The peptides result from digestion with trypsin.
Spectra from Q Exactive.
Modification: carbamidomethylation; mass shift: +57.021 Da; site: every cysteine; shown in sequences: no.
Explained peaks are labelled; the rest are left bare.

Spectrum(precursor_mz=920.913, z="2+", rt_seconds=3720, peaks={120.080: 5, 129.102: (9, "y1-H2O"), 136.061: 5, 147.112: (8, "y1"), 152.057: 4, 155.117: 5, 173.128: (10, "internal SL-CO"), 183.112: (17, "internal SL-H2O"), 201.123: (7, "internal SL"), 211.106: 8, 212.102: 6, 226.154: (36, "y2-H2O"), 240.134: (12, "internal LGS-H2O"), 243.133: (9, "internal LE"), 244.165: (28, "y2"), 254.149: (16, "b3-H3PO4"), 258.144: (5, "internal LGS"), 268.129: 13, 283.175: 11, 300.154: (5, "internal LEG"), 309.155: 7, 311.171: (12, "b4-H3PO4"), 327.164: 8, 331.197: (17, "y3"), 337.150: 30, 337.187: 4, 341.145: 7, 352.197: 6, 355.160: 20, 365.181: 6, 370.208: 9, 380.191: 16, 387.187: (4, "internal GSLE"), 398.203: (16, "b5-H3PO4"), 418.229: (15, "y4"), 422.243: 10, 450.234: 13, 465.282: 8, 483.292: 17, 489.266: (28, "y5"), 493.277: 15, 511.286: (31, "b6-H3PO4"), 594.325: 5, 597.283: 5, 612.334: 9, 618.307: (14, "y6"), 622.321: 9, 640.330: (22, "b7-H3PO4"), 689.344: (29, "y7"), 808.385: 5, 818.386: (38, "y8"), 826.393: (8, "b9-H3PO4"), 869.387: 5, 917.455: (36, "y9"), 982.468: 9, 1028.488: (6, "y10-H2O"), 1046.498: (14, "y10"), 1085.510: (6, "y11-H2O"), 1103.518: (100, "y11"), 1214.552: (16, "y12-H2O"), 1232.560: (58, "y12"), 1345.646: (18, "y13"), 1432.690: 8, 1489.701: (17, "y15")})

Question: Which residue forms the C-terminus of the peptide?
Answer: It is lysine (K).

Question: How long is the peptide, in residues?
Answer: It has 18 residues.

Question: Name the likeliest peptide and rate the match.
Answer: AS[Phospho]LGSLEGEVEAEASSPK
Est. probability: 99%

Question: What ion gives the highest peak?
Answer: That peak, m/z 1103.518, is y11: the last 11 residues (GEVEAEASSPK), charge 1+.